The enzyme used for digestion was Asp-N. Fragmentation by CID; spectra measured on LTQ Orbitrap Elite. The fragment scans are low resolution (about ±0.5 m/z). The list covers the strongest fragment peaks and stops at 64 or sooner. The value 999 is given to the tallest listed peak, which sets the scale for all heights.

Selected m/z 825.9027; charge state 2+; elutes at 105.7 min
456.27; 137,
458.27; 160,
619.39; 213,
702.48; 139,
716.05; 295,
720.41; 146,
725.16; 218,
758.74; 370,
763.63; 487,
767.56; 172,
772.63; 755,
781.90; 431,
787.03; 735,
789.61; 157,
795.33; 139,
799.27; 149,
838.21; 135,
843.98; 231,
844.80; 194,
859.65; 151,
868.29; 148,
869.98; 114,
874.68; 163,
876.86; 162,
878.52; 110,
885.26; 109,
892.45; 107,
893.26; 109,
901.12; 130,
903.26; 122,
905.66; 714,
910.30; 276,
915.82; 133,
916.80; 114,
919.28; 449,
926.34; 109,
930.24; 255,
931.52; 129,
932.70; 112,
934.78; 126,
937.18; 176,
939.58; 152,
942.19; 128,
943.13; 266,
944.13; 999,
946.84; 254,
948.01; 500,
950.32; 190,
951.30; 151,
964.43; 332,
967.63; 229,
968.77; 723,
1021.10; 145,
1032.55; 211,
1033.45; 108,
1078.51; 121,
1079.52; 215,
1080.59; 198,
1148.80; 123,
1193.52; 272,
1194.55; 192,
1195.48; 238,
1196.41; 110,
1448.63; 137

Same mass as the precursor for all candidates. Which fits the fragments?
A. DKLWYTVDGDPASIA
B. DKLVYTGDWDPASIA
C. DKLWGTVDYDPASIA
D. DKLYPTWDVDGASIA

Answer: B
b and y ions matched to peaks: 7 for A, 13 for B, 7 for C and 2 for D.

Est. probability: 99%
Interpreted peaks: 458.27 is y5+; 931.52 is y9+; 1032.55 is y10+; 1195.48 is y11+; 456.27 is b4+; 619.39 is b5+; 720.41 is b6+; 892.45 is b8+; 1078.51 is b9+; 1193.52 is b10+; 1448.63 is b13+; 702.48 is b6-H2O+; 1033.45 is y10+ iso1; 1194.55 is b10+ iso1; 1196.41 is y11+ iso1